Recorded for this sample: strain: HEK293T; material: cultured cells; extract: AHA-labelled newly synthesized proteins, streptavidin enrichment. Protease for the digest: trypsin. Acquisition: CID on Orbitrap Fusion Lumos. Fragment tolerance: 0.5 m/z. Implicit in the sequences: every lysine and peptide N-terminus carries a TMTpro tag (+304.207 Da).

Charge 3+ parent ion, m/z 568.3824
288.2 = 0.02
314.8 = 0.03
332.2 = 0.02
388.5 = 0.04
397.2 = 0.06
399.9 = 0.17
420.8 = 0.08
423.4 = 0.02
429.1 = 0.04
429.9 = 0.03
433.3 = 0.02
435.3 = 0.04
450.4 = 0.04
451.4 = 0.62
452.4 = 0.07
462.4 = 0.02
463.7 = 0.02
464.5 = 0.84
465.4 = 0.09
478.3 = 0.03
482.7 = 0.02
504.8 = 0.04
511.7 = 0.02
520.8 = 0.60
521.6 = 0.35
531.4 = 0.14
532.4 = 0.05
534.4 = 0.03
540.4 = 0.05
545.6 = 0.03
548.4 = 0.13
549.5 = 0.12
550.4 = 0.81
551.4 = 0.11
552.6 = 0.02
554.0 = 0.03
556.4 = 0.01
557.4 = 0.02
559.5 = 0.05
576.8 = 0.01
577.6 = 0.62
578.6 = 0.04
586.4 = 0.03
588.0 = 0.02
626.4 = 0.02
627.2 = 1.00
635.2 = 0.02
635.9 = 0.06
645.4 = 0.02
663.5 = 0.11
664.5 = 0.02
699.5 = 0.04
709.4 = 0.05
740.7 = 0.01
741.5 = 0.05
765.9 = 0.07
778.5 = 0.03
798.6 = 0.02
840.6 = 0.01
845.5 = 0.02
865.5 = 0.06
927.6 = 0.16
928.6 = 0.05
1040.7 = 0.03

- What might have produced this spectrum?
  LIPAVELIVK
ID confidence: very strong
Next best: none found

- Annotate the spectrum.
  - 399.9: b5²⁺
- 451.4: y1
- 452.4: y1+i
- 464.5: b6²⁺
- 520.8: b7²⁺
- 531.4: b2
- 532.4: b2+i
- 550.4: y2
- 551.4: y2+i
- 577.6: b8²⁺
- 627.2: b9²⁺
- 663.5: y3
- 664.5: y3+i
- 699.5: b4
- 798.6: b5
- 927.6: b6
- 928.6: b6+i
- 1040.7: b7

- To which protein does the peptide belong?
  ATP-dependent RNA helicase DDX18 (DDX18, Q9NVP1), residues 234 to 243.

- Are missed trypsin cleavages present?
  Missed cleavages: none.

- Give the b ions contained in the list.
  b2, b4, b5, b6, b7, b8 and b9.